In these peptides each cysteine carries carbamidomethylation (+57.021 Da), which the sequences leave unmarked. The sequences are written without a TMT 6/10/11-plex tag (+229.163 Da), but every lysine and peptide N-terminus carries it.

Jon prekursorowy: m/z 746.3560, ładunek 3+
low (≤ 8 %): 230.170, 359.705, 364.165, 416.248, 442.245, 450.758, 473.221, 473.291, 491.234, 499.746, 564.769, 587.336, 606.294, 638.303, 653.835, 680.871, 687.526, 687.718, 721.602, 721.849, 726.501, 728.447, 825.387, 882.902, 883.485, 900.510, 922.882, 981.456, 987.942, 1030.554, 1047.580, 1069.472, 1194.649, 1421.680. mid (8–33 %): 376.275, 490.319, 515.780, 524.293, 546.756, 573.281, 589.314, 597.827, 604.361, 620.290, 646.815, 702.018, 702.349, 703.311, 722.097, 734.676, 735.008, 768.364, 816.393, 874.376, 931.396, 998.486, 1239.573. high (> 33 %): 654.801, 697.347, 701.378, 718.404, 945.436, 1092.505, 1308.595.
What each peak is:
mz,ion
376.275,y1 +K
490.319,y2 +N
604.361,y3 +N
718.404,y4 +N
359.705,y4^2+
416.248,y5^2+ +I
998.486,y6 +S[Phospho]
499.746,y6^2+
573.281,y7^2+ +F
646.815,y8^2+ +F
825.387,y11^2+ +DIE
882.902,y12^2+ +D
703.311,b5
816.393,b6 +I
945.436,b7 +E
1092.505,b8 +F
1239.573,b9 +F
473.291,y2-NH3
587.336,y3-NH3
701.378,y4-NH3
900.510,y6-H3PO4
981.456,y6-NH3
450.758,y6-H3PO4^2+
491.234,y6-NH3^2+
1047.580,y7-H3PO4
524.293,y7-H3PO4^2+
564.769,y7-NH3^2+
1194.649,y8-H3PO4
597.827,y8-H3PO4^2+
638.303,y8-NH3^2+
1308.595,b10-H3PO4
230.170,tag ion
Proposed sequence: DAGDDIEFFS[Phospho]INNNK [confident, 99%]
Modifications: phosphorylation on S10; Molecular formula: C89[13C]8H148N21[15N]2O35P; From protein: Tyrosine kinase-like protein, putative (PF3D7_0623800, C6KT74); Position in protein: 1216-1230; Taxon: Plasmodium falciparum

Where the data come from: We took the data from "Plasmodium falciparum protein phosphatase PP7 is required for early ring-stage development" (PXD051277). The analysed material came from Plasmodium falciparum 3D7. Enzyme: trypsin. Peptides were fragmented with CID and the spectra were recorded on Orbitrap Eclipse.